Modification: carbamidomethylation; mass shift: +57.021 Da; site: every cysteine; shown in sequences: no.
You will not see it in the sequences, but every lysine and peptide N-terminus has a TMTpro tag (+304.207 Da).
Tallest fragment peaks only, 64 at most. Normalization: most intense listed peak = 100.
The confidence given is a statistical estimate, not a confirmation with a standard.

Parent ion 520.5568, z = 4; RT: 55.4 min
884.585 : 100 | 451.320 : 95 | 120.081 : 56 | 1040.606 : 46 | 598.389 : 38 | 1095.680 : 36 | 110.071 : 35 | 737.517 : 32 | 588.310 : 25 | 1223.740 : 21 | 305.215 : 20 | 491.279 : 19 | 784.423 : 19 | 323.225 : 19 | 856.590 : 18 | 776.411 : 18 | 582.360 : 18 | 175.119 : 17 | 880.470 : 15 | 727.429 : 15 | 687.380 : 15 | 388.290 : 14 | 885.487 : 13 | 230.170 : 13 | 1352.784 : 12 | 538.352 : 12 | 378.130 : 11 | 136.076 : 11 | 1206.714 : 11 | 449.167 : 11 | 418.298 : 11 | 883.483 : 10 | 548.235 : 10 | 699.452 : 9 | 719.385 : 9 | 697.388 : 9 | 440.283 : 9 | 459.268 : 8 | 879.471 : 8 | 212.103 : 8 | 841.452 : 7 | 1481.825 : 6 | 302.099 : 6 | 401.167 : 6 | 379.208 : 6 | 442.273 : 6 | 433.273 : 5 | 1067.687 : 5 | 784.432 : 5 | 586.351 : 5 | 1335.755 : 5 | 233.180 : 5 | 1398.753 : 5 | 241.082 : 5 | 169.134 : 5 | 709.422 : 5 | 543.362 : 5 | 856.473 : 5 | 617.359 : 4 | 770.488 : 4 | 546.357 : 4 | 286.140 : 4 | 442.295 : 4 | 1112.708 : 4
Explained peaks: 120.081 imm F; 212.103 int. PN; 305.215 tag ion; 451.320 y1; 598.389 y2; 709.422 y3-H2O; 727.429 y3; 737.517 b1; 856.473 y4; 856.590 a2; 884.585 b2; 1067.687 a4; 1095.680 b4; 1206.714 b5-NH3; 1223.740 b5; 1335.755 b6-NH3; 1352.784 b6; 1481.825 b7
Possible sequences:
1) KFPNQEEFK (confidence 0.99)
Modifications: only the fixed ones; Chemical formula: C78[13C]21H154N16[15N]6O25; Calculated monoisotopic mass: 2078.1982 Da; Precursor mass error: -0.1 ppm; Matched intensity: 49%; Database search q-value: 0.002; Source protein: 2-methoxy-6-polyprenyl-1,4-benzoquinol methylase, mitochondrial (Coq5, Q4G064); Residues: 290-298; Precursor neutral mass: 2078.198 Da; Stretches of unproven order: P3-N4

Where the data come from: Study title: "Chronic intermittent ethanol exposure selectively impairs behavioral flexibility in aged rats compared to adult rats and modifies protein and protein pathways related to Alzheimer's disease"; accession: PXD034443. The sample originates from Rattus norvegicus. The sample: material: hippocampus; time: young adult (8 weeks old at start); tmt mix: ethanol gavage and water gavage rats; fraction: 10. Proteins were proteolysed with trypsin. Data acquired on Q Exactive HF.